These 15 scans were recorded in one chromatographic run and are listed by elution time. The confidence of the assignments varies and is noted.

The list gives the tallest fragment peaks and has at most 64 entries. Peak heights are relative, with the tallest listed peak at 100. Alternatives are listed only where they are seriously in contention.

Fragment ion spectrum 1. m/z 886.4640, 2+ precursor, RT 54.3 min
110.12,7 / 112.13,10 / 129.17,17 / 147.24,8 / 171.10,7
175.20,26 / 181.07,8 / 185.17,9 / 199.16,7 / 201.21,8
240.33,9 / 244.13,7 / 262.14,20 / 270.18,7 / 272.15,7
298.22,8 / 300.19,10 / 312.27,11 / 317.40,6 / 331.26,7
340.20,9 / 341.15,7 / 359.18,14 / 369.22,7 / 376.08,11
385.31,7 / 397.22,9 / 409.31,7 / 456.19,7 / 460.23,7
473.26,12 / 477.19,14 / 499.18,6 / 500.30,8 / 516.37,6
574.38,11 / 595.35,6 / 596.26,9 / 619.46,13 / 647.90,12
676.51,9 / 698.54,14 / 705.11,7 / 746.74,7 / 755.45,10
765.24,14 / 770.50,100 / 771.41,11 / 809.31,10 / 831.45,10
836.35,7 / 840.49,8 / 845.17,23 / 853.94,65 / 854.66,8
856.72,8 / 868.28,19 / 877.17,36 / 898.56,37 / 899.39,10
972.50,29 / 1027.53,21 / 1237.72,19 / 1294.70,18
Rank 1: M[Oxidation]NNTGPLEKPVTNALR at M+1 - firm, 99%
Peak labels: 175.20 is y1 | 244.13 is b2-H2O | 262.14 is b2 | 270.18 is y2-H2O | 359.18 is y3 or b3-NH3 | 376.08 is b3 | 456.19 is y4-NH3 | 460.23 is b4-NH3 | 473.26 is y4 | 477.19 is b4 | 574.38 is y5 | 619.46 is y11++ | 647.90 is y12++ | 698.54 is y13++ | 755.45 is y14++ | 770.50 is y7 | 771.41 is y7 M+1 | 877.17 is precursor-H2O++ | 898.56 is y8 | 899.39 is y8 M+1 | 1027.53 is y9 | 1237.72 is y11 | 1294.70 is y12

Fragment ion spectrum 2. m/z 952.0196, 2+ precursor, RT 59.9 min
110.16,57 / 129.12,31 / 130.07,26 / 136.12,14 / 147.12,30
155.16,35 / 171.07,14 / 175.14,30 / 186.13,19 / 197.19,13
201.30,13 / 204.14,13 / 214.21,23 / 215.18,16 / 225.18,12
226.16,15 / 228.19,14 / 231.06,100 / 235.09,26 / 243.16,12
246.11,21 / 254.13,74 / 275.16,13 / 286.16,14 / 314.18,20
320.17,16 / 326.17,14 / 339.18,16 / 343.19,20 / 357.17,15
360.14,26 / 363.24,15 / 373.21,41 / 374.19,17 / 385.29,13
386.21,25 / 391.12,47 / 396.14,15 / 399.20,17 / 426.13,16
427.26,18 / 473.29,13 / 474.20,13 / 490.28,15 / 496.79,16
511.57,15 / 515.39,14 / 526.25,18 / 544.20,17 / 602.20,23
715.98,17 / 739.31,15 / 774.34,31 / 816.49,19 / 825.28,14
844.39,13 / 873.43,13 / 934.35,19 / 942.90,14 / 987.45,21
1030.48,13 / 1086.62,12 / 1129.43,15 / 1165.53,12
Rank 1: [Delta:H(2)C(2)]-VKHPSEIVNVGDEINVK - fair, 65%
Peak labels: 110.16 is immonium H | 129.12 is y1-H2O | 147.12 is y1 | 226.16 is a2 | 246.11 is y2 | 254.13 is b2 | 360.14 is y3 | 363.24 is a3 | 373.21 is b3-H2O | 391.12 is b3 | 473.29 is y4 | 602.20 is y5 | 715.98 is b13++ | 774.34 is y7 | 873.43 is y8 | 942.90 is precursor-H2O++ | 987.45 is y9 | 1030.48 is b9 | 1086.62 is y10 | 1129.43 is b10

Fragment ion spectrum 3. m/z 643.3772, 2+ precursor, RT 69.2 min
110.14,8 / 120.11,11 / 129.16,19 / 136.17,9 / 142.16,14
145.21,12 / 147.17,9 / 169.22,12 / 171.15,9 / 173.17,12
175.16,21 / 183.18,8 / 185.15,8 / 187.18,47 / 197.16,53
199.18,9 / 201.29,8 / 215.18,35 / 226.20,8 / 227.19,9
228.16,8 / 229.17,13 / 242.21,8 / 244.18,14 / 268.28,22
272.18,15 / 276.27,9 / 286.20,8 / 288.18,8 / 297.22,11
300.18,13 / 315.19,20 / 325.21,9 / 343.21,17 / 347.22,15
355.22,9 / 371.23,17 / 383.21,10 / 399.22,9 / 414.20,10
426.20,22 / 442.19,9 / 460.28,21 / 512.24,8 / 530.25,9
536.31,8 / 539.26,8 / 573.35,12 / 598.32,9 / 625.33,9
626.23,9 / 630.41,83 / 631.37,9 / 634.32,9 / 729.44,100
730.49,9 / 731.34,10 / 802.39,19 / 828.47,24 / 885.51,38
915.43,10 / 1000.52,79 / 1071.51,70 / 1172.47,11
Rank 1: LTAN[Deamidated]GVVGLLATR - firm, 99%
Peak labels: 175.16 is y1 | 187.18 is a2 | 197.16 is b2-H2O | 215.18 is b2 | 276.27 is y2 | 286.20 is b3 | 347.22 is y3 | 383.21 is b4-H2O | 460.28 is y4 | 536.31 is y11++ | 539.26 is b6-H2O | 573.35 is y5 | 630.41 is y6 | 631.37 is y6 M+1 | 634.32 is precursor-H2O++ | 729.44 is y7 | 730.49 is y7 M+1 | 828.47 is y8 | 885.51 is y9 | 1000.52 is y10 | 1071.51 is y11

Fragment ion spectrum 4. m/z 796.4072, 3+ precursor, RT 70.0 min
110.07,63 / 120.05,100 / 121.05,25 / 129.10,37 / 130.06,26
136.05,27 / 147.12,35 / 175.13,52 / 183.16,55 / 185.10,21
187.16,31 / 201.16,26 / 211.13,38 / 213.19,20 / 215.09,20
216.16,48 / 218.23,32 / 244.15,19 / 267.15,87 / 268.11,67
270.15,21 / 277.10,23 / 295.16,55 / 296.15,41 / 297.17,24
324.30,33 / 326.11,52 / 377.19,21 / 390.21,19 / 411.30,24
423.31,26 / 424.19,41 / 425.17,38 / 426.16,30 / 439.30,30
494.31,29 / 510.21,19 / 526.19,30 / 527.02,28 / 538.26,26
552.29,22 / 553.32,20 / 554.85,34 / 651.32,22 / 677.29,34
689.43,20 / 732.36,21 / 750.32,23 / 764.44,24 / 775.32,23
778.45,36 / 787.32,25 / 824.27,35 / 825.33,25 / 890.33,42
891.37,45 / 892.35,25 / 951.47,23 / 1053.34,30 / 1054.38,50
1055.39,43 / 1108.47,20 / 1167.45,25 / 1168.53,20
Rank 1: IDPIIVAPDGSLSGPGM[Oxidation]AC[Carbamidomethyl]TTVAK at M+1 - good, 90%
Peak labels: 129.10 is y1-H2O | 147.12 is y1 | 201.16 is a2 or y2-NH3 | 218.23 is y2 | 326.11 is b3 | 411.30 is a4 | 439.30 is b4 | 526.19 is y10++ | 552.29 is b5 | 554.85 is y11++ | 651.32 is b6 | 689.43 is y14-H2O++ | 732.36 is y7-H2O | 750.32 is y7 | 775.32 is y16-H2O++ | 1108.47 is y11

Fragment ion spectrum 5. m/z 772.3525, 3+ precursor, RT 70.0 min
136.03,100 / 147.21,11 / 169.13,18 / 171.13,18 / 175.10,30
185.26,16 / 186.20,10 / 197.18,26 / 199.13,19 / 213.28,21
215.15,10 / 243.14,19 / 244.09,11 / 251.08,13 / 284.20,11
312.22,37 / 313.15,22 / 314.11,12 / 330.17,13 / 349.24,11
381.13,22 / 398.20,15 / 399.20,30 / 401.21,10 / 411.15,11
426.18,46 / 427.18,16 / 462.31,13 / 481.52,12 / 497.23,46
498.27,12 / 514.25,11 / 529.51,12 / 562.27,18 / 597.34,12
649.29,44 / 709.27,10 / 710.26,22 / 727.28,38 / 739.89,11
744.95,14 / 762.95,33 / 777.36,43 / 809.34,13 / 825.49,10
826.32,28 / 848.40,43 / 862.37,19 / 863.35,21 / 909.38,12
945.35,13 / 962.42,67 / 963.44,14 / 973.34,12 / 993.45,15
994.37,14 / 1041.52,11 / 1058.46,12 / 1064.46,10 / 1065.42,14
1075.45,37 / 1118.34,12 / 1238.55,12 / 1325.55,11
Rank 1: YAYQYGDGVAKDSAQANMYAK at M+1 - tentative, 40%
Peak labels: 136.03 is immonium Y | 147.21 is y1 | 349.24 is y6++ | 381.13 is y3 | 398.20 is b3 | 649.29 is y12++ | 710.26 is b13++ | 727.28 is y14++ | 809.34 is b15++ | 825.49 is y7

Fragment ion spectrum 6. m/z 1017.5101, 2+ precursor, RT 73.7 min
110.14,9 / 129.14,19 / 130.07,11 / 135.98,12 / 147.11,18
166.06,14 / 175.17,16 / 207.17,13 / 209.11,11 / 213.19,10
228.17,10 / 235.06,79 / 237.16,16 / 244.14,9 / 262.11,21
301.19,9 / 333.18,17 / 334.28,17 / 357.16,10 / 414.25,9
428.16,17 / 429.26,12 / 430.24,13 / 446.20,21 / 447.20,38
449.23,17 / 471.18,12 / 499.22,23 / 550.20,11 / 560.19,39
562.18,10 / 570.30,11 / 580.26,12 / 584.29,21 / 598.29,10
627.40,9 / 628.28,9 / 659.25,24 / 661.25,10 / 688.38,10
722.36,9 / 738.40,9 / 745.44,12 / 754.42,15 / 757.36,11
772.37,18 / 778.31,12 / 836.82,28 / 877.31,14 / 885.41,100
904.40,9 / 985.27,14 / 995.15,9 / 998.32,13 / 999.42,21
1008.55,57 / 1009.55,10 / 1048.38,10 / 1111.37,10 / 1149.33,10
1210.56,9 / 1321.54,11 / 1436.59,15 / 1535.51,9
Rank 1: YTPHVDTGDYIIVLNADK - firm, 99%
Peak labels: 110.14 is immonium H | 129.14 is y1-H2O | 147.11 is y1 | 237.16 is a2 | 244.14 is y2-H2O | 262.11 is y2 | 333.18 is y3 | 334.28 is a3 | 447.20 is y4 | 471.18 is a4 | 499.22 is b4 | 560.19 is y5 | 570.30 is a5 | 580.26 is b5-H2O | 598.29 is b5 | 659.25 is y6 | 661.25 is y12++ | 688.38 is b12++ | 754.42 is y7-H2O | 772.37 is y7 | 836.82 is y15++ | 885.41 is y8 | 1008.55 is precursor-H2O++ | 1048.38 is y9 | 1149.33 is b10 | 1321.54 is y12 | 1436.59 is y13 | 1535.51 is y14

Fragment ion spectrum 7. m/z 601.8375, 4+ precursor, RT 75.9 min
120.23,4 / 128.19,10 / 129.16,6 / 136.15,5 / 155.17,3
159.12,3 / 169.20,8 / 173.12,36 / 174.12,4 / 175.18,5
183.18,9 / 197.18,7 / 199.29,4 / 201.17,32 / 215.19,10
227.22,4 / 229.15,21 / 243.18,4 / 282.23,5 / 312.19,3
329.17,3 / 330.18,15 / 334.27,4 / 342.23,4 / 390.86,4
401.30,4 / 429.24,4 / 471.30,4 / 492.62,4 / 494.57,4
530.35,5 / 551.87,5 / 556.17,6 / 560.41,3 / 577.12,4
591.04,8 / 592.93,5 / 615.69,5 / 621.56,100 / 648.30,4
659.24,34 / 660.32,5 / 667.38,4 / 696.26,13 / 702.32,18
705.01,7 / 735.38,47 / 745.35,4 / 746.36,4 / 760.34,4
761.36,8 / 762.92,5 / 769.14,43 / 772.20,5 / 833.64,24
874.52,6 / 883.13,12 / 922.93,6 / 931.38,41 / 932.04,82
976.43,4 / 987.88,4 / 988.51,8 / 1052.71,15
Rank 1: VTVEIPVKELDRDEIHELIR at M+1 - firm, 99%
Peak labels: 173.12 is a2 | 175.18 is y1 | 183.18 is b2-H2O | 201.17 is b2 | 215.19 is b4++ | 282.23 is b3-H2O | 401.30 is y3 | 429.24 is b4 | 530.35 is y4 | 591.04 is y9++ | 621.56 is y15+++ | 648.30 is y10++ | 659.24 is y16+++ | 667.38 is y5 | 702.32 is y17+++ | 705.01 is y11++ | 735.38 is y18+++ | 769.14 is y19+++ or y12++ | 833.64 is y13++ | 883.13 is y14++ | 931.38 is y15++ | 1052.71 is y17++

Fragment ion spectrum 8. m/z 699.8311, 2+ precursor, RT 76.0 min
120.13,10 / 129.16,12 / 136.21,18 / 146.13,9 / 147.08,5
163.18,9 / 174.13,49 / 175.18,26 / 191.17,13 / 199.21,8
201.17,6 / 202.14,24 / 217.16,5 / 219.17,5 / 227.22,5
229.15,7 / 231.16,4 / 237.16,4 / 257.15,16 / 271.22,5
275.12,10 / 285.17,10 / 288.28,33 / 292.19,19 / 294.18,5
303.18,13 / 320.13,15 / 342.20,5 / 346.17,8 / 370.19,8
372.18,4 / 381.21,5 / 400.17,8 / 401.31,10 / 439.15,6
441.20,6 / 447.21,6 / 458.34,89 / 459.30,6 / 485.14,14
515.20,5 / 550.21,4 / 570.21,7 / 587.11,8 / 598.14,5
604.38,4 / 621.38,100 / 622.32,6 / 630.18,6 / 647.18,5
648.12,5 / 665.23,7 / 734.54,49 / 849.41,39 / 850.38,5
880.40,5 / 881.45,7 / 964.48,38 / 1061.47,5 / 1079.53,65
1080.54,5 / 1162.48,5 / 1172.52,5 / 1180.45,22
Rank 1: W[Dioxidation]TDDDLYGIIR - good, 90%
Peak labels: 136.21 is immonium Y | 191.17 is a1 | 271.22 is y2-NH3 | 288.28 is y2 | 292.19 is a2 | 320.13 is b2 | 401.31 is y3 | 441.20 is y4-NH3 | 458.34 is y4 | 459.30 is y4 M+1 | 550.21 is b4 | 604.38 is y5-NH3 | 621.38 is y5 | 622.32 is y5 M+1 | 647.18 is b5-H2O | 665.23 is b5 | 734.54 is y6 | 849.41 is y7 | 850.38 is y7 M+1 | 964.48 is y8 | 1061.47 is y9-H2O | 1079.53 is y9 | 1080.54 is y9 M+1 | 1180.45 is y10

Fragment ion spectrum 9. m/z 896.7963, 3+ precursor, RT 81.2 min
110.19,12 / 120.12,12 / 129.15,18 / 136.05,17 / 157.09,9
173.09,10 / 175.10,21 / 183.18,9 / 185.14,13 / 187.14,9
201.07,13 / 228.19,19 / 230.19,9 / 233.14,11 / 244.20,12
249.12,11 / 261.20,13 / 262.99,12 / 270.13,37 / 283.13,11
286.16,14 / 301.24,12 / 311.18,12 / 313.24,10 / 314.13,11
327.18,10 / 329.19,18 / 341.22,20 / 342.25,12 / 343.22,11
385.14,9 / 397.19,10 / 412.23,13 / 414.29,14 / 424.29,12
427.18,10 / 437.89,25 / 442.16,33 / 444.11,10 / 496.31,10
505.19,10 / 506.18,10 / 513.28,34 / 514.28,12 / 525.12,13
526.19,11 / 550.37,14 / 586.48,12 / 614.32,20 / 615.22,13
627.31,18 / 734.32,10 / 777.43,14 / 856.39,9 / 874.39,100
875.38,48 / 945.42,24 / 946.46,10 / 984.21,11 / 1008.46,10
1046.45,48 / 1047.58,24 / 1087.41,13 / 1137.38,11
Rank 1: GVIATPGGVTNLDAM[Oxidation]DITAPYTPGALR at M+1 - good, 90%
Peak labels: 129.15 is a2 | 136.05 is immonium Y | 157.09 is b2 | 175.10 is y1 | 270.13 is b3 | 341.22 is b4 | 437.89 is y8++ | 442.16 is b5 | 513.28 is y5 | 514.28 is y5 M+1 | 614.32 is y6 | 777.43 is y7 | 856.39 is y8-H2O | 874.39 is y8 | 875.38 is y8 M+1 | 945.42 is y9 | 946.46 is y9 M+1 | 1046.45 is y10 or y20++

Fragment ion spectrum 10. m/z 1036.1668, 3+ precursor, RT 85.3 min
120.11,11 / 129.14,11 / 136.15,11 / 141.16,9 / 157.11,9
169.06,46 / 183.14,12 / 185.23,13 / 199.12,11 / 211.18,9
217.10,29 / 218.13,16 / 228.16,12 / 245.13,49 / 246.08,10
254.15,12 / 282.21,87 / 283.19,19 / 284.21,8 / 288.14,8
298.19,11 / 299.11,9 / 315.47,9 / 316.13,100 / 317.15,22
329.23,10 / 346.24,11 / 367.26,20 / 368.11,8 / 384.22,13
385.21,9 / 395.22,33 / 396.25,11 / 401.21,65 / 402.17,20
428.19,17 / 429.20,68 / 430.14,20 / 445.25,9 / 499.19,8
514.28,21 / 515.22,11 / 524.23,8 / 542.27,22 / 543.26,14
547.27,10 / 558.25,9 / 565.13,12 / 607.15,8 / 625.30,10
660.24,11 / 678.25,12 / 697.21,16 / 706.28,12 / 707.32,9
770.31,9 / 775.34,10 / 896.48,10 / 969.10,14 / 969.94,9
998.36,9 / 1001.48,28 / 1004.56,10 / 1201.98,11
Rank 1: FPAIIYGGSEAPIAIELDHDQVM[Oxidation]NM[Dioxidation]QAK - speculative, 35%
Peak labels: 120.11 is immonium F | 136.15 is immonium Y | 217.10 is a2 | 218.13 is y2 | 245.13 is b2 | 288.14 is a3 | 298.19 is b3-H2O | 316.13 is b3 | 346.24 is y3 | 429.20 is b4 | 430.14 is b4 M+1 | 499.19 is y8++ | 514.28 is a5 | 542.27 is b5 | 625.30 is y10++ | 770.31 is y6 | 1201.98 is y22++

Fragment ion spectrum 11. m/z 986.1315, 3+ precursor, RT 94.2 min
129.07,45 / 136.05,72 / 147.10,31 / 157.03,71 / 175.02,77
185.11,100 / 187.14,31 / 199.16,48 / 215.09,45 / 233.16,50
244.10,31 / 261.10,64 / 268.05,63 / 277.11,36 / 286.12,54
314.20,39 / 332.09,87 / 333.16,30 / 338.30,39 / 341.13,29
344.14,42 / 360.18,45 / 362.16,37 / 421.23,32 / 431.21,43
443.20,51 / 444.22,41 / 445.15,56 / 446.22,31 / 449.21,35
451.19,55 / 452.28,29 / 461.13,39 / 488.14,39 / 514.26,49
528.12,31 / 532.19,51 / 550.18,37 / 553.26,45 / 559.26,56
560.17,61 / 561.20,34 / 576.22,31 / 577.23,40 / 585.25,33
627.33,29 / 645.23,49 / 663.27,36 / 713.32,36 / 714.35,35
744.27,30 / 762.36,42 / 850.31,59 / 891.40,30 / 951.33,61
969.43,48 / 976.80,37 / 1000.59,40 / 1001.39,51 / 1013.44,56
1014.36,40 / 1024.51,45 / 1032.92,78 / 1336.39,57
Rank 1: SPTYTLVEPYALDNM[Oxidation]MVYHFDLYR at M+2 - speculative, 35%; alternatively SPTYTLVEPYAIDNM[Oxidation]MVYHFDLYR at M+2 - speculative, 35%; alternatively SPTYTLVEPYALDNMM[Oxidation]VYHFDLYR at M+2 - speculative, 30%
Peak labels (best match): 136.05 is immonium Y | 157.03 is a2 or y1-H2O | 175.02 is y1 | 185.11 is b2 | 268.05 is b3-H2O | 286.12 is b3 | 449.21 is b4 | 451.19 is y3 | 532.19 is b5-H2O | 550.18 is b5 | 645.23 is b6-H2O | 663.27 is b6 | 713.32 is y5 | 744.27 is b7-H2O | 762.36 is b7 | 850.31 is y6 | 891.40 is b8 | 1013.44 is y7 | 1014.36 is y7 M+1 | 1032.92 is y16++

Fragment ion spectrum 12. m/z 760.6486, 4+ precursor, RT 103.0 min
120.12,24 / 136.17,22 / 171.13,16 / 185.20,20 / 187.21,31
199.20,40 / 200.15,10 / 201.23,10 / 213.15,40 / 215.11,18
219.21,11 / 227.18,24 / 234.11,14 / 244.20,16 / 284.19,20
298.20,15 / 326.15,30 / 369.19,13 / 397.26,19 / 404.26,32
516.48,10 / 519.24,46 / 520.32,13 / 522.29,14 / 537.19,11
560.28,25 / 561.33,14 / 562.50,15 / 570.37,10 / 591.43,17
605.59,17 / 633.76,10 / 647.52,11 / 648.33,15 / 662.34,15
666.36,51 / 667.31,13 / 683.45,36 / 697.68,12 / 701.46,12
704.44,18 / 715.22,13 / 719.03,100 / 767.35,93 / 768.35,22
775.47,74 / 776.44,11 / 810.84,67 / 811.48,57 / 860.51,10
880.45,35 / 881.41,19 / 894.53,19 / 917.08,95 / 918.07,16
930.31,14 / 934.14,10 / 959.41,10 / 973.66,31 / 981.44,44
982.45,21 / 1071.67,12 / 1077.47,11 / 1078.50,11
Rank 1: ILYDDAEHHSIAALAPDLLTITFN[Deamidated]GLSK - firm, 98%
Peak labels: 120.12 is immonium F | 136.17 is immonium Y | 199.20 is a2 | 227.18 is b2 | 234.11 is y2 | 404.26 is y4 | 519.24 is y5 | 520.32 is y5 M+1 | 591.43 is b10++ | 666.36 is y6 | 667.31 is y6 M+1 | 683.45 is b12++ | 719.03 is b13++ | 767.35 is y7 | 768.35 is y7 M+1 | 775.47 is b14++ | 810.84 is b15++ | 880.45 is y8 | 881.41 is y8 M+1 | 917.08 is b17++ | 973.66 is y19++ or b18++ | 981.44 is y9 | 982.45 is y9 M+1 | 1071.67 is b20-H2O++

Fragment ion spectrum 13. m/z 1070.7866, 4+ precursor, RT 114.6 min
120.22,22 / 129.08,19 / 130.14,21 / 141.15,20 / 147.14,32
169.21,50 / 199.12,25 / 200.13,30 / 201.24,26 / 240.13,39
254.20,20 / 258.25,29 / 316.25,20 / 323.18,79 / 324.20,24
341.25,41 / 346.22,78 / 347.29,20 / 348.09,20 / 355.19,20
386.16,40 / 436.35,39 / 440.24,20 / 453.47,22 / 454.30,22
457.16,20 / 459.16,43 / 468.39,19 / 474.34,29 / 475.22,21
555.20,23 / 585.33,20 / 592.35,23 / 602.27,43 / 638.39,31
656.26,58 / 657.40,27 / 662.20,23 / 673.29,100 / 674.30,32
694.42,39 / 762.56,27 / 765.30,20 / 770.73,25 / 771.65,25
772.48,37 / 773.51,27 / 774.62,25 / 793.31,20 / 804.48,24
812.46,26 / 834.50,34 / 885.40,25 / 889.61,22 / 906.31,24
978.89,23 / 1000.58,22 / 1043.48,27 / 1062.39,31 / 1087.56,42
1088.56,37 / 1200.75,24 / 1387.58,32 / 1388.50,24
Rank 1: C[Carbamidomethyl]GDAQ[Deamidated]M[Oxidation]LLAEEQTQLAHLNNTAVTIPAATLSDLVAQQAQK - tentative, 60%; alternatively C[Carbamidomethyl]GDAQM[Oxidation]LLAEEQTQLAHLNNTAVTIPAATLSDLVAQQAQK at M+1 - speculative, 5%; alternatively C[Carbamidomethyl]GDAQM[Oxidation]LLAEEQTQLAHLNN[Deamidated]TAVTIPAATLSDLVAQQAQK - speculative, 5%; alternatively C[Carbamidomethyl]GDAQM[Oxidation]LLAEEQTQLAHLN[Deamidated]NTAVTIPAATLSDLVAQQAQK - speculative, 5%
Peak labels (best match): 129.08 is y1-H2O | 130.14 is y1-NH3 | 147.14 is y1 | 200.13 is b2-H2O | 346.22 is y3 | 386.16 is b4-H2O | 457.16 is y4-NH3 | 474.34 is y4 | 585.33 is y5-NH3 | 602.27 is y5 | 662.20 is b6-H2O | 673.29 is y6 | 674.30 is y6 M+1 | 765.30 is a7 | 772.48 is y7 | 793.31 is b7 | 885.40 is y8 | 906.31 is b8 | 1000.58 is y9 | 1087.56 is y10 | 1088.56 is y10 M+1 | 1200.75 is y11

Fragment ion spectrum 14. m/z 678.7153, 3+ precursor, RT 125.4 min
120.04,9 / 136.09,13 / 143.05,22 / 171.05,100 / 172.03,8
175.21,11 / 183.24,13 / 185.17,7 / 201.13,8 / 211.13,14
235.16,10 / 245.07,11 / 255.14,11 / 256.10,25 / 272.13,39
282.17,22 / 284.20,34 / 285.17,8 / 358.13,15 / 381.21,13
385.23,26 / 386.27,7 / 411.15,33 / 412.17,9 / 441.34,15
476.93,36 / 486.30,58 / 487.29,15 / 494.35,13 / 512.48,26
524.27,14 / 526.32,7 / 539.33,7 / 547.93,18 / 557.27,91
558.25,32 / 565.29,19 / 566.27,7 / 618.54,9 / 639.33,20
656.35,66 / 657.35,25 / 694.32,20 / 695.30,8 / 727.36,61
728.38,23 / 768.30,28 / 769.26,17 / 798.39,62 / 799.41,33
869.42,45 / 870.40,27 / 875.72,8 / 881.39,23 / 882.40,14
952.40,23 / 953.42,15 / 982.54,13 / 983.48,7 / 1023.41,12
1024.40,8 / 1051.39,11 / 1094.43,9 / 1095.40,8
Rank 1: unknown

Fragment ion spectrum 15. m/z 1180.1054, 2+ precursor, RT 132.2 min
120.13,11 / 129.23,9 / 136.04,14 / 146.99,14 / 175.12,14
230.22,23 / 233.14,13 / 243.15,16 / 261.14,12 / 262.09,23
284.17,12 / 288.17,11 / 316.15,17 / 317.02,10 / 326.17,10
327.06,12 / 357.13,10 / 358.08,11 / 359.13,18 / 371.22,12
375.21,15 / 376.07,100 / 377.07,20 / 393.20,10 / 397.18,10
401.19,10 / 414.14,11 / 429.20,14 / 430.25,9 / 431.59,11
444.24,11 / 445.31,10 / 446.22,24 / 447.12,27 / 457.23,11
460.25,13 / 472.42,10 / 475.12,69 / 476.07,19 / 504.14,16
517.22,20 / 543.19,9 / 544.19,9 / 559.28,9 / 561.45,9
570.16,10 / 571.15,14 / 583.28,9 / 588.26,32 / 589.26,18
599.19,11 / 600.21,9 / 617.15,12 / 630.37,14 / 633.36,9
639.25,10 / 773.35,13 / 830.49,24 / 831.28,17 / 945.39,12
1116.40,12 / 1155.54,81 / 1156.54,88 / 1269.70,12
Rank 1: [Acetyl]-AFDVLSDDDALPLDSLLAAISR - good, 90%
Peak labels: 120.13 is immonium F | 175.12 is y1 | 233.14 is a2 | 243.15 is b2-H2O | 261.14 is b2 | 262.09 is y2 | 357.13 is y3-H2O | 358.08 is b3-H2O | 375.21 is y3 | 376.07 is b3 | 377.07 is b3 M+1 | 429.20 is y4-NH3 | 446.22 is y4 | 447.12 is a4 | 457.23 is b4-H2O | 475.12 is b4 | 476.07 is b4 M+1 | 517.22 is y5 | 570.16 is b5-H2O | 588.26 is b5 | 630.37 is y6 | 830.49 is y8 | 945.39 is y9 | 1155.54 is y11

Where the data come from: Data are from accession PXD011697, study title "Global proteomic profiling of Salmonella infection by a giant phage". Sample from Salmonella phage SPN3US. Sample details: material: cells; medium: M9CA medium with glucose. The sample was digested using trypsin. Spectra from Orbitrap Fusion Lumos. Fragments were measured at unit resolution, so match them within 0.5 m/z.